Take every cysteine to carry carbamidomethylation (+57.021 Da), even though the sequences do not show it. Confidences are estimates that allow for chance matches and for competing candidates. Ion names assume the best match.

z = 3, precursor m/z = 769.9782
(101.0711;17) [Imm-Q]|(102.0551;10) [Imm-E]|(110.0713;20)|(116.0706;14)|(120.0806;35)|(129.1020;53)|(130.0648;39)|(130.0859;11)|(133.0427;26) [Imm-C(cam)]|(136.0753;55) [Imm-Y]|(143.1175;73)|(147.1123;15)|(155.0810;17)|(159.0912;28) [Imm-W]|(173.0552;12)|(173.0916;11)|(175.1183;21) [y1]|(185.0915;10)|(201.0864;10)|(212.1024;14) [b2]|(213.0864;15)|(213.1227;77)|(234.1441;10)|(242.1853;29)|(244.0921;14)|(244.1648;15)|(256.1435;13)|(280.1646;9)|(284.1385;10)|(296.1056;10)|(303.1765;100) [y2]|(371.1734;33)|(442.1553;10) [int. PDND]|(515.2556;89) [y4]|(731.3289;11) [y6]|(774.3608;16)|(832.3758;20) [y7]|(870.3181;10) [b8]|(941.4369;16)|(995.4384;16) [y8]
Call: NPDNDEQGPWCYTTDPDQR (90%)
Mods: only the fixed ones; Intensity explained: 42%; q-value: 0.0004; Taxon: Rattus norvegicus; Residues whose order the peaks leave open: N1-P2, D3-G8, P9-C11, T14-D15, P16-D17

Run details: organism=Rattus norvegicus. Recorded for this sample: method: nanoLC-MS/MS, data-dependent acquisition, label-free. Protein digestion was performed with trypsin.